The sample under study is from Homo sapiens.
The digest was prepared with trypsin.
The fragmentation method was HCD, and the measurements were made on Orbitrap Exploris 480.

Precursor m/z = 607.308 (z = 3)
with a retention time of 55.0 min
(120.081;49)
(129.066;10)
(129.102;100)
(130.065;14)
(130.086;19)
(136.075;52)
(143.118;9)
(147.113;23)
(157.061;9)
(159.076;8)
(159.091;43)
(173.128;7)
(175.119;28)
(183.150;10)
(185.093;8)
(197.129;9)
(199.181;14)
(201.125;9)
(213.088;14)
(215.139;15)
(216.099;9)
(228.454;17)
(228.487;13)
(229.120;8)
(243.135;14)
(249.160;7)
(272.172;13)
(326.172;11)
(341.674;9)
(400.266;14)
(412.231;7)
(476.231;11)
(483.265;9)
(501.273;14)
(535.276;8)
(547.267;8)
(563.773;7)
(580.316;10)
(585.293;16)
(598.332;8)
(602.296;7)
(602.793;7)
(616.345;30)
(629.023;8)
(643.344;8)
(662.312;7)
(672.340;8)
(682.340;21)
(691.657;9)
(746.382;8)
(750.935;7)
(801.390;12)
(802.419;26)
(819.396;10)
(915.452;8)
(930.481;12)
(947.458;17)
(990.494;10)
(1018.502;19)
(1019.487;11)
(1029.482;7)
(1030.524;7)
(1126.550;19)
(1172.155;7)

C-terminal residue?
Lysine, i.e. K.

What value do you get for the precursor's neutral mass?
That works out to 1818.902 Da: (m/z − 1.00728) × 3.

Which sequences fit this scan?
DLRAEFSAGAWSEPRK - confident

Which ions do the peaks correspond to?
120.081 -> immonium F | 129.102 -> y(1)-H2O | 130.086 -> y(1)-NH3 | 147.113 -> y(1) | 159.091 -> immonium W | 201.125 -> a(2) | 216.099 -> internal-SAG | 229.120 -> b(2) | 400.266 -> y(3) | 585.293 -> b(5) | 598.332 -> y(5)-H2O | 602.793 -> b(11) 2+ | 616.345 -> y(5) | 801.390 -> b(7)-H2O | 802.419 -> y(6) | 819.396 -> b(7) | 930.481 -> y(8) | 947.458 -> b(9) | 990.494 -> a(10) | 1018.502 -> b(10)